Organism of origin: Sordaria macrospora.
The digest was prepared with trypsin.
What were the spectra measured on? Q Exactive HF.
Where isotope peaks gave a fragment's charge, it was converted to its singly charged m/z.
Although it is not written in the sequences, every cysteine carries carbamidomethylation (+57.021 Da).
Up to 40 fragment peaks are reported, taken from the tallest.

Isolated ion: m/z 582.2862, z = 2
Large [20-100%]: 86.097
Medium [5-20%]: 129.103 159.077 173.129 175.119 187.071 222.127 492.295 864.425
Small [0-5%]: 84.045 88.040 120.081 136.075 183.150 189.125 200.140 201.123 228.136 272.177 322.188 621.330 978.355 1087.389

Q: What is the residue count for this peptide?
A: The peptide has 10 residues.

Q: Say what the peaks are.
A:
imm L/I	86.10
y7	864.43
a2	159.08
b2	187.07
y1	175.12
y4	492.30
imm E-H2O	84.05
imm F	120.08
internal-IN	228.14
a1	88.04
y5	621.33
y2	322.19
internal-IN-CO	200.14

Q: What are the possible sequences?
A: DAINEEGIFR
ID confidence: 0.99
Alternative assignments: n/a